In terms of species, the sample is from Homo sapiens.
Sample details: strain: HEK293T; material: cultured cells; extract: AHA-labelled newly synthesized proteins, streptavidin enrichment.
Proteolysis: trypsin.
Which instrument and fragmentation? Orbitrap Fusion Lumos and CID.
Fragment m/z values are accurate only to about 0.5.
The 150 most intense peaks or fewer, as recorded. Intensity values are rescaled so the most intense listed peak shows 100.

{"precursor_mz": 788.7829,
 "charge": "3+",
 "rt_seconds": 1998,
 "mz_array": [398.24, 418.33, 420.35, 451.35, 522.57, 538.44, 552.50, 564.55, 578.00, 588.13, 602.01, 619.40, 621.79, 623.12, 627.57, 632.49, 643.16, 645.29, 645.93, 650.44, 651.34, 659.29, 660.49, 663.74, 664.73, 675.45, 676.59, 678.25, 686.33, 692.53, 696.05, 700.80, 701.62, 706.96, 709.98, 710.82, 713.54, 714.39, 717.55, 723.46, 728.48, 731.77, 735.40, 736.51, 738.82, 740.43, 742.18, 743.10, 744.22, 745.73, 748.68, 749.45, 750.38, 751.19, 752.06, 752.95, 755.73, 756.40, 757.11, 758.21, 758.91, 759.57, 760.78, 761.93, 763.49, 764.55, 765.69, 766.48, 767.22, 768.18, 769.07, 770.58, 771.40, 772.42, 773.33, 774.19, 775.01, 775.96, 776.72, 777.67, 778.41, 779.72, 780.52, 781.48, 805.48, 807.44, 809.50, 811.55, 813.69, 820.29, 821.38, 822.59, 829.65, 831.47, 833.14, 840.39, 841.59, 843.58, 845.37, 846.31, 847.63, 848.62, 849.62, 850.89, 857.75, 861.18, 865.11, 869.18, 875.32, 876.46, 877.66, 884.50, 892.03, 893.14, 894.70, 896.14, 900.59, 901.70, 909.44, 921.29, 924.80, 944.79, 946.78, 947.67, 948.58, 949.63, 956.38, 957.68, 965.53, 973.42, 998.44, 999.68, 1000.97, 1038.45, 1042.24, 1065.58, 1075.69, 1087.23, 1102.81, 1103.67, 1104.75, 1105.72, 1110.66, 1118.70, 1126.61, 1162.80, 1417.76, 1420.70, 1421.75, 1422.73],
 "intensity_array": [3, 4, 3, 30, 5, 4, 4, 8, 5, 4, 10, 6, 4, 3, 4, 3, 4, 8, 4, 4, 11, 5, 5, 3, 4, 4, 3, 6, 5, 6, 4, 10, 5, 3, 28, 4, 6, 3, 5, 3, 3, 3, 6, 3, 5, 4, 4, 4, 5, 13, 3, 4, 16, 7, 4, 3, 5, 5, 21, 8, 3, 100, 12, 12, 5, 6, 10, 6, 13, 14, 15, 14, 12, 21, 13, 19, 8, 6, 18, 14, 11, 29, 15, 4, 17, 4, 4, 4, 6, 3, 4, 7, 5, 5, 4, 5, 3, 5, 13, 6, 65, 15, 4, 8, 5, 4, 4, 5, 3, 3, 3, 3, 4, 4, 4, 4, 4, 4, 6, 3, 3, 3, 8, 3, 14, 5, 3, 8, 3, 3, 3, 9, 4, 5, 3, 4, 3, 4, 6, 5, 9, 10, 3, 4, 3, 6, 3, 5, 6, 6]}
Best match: [TMTpro]-TAASGIPYHSEVPVSLK[TMTpro]
Estimated probability: 0.99
Next best: none
PTMs: a TMTpro tag on the N-terminus and a TMTpro tag on K17
Calculated mass: 2363.3346 Da
Mass error: -3.3 ppm
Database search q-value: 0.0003
Protein: Spectrin beta chain, non-erythrocytic 1 (SPTBN1, Q01082)
Protein positions: 2242-2258
Protein's organism: Homo sapiens
Precursor neutral mass: 2363.327 Da
Fragment annotation:
mz,ion
451.35,y(1)
564.55,y(2)
651.34,y(3)
847.63,y(5)
1075.69,y(7)
1162.80,y(8)
805.48,b(6)
1065.58,b(8)
602.01,b(9)++
709.98,b(11)++
759.57,b(12)++
700.80,b(11)-H2O++
948.58,b(16)-H2O++
750.38,y(4) or b(12)-H2O++
848.62,y(5) iso1